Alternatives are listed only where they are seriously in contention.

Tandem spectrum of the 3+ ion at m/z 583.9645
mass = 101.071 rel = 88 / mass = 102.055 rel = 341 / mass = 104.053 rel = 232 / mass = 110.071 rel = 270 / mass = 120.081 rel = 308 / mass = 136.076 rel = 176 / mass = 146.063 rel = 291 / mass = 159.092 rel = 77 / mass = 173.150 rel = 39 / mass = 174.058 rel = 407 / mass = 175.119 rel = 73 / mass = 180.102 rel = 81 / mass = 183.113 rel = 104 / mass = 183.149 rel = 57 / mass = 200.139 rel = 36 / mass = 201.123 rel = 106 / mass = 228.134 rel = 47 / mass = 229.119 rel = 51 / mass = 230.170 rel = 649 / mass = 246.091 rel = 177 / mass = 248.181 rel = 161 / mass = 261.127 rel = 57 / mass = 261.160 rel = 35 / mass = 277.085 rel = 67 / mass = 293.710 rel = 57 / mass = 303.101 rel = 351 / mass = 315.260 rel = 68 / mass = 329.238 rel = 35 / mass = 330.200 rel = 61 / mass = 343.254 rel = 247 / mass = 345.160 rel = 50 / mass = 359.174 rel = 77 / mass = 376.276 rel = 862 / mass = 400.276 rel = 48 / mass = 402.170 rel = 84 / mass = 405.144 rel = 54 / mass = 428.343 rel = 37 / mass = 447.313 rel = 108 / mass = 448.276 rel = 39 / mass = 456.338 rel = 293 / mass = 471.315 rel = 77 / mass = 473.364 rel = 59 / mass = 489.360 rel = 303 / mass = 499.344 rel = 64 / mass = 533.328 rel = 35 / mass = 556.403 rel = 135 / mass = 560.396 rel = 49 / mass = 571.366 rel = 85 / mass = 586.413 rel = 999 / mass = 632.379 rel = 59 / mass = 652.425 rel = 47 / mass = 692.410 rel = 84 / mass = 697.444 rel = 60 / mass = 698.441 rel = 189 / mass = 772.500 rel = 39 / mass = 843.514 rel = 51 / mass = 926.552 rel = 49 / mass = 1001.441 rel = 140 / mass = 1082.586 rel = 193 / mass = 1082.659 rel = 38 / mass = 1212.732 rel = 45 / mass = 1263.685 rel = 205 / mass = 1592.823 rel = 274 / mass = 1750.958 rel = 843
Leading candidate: [+42.0106]-MEVM[+15.9949]NLMEQPIK[+229.1629] (toss-up) or [+42.0106]-MEVMNLM[+15.9949]EQPIK[+229.1629] (toss-up)
Species: Homo sapiens
Fragment assignments for the first candidate: 376.28 (y(1)), 489.36 (y(2)), 586.41 (y(3)), 293.71 (y(3)^2), 843.51 (y(5)), 174.06 (b(1)), 303.10 (b(2)), 402.17 (b(3)), 697.44 (y(4)-NH3), 146.06 (a(1)), 359.17 (int(NLM)), 101.07 (imm. Q), 102.06 (imm. E), 104.05 (imm. M), 230.17 (whole tag)

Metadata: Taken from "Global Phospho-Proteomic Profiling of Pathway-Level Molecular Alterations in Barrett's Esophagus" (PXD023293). Organism(s): Homo sapiens. Conditions of this sample: material: esophageal biopsy; multiplexed: Barrett's esophagus, paired adjacent normal and non-Barrett's control biopsies. Peptides were generated by digestion with trypsin. Tandem mass spectra were obtained on Q Exactive HF-X. Where isotope peaks gave a fragment's charge, it was converted to its singly charged m/z.